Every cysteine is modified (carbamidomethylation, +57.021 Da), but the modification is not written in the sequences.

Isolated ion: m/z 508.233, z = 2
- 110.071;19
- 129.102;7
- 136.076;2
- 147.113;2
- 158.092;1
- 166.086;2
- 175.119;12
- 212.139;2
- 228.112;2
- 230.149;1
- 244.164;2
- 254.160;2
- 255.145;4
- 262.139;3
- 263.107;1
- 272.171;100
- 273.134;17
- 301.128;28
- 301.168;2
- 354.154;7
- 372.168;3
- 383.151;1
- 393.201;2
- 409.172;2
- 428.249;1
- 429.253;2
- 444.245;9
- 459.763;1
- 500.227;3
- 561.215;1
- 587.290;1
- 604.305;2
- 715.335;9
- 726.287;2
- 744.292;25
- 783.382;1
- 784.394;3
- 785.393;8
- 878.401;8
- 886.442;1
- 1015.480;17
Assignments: 175.119 is y1 +R | 272.171 is y2 +P | 715.335 is y6 | 878.401 is y7 +Y | 301.128 is b2 +HY | 372.168 is b3 +A | 500.227 is b4 +Q | 744.292 is b6 +ED | 158.092 is y1-NH3 | 254.160 is y2-H2O | 255.145 is y2-NH3 | 354.154 is b3-H2O | 726.287 is b6-H2O | 273.134 is a2 | 110.071 is H immonium | 136.076 is Y immonium
Call: HYAQEDPR (0.99)
PTMs: none
Molecular formula: C43H62N14O15
Bonds covered: 6 of 7
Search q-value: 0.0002
Measured neutral mass: 1014.451 Da
Residues the ladder does not order: E5-D6

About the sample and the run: Cleavage enzyme: trypsin. Data acquired on Orbitrap Fusion Lumos.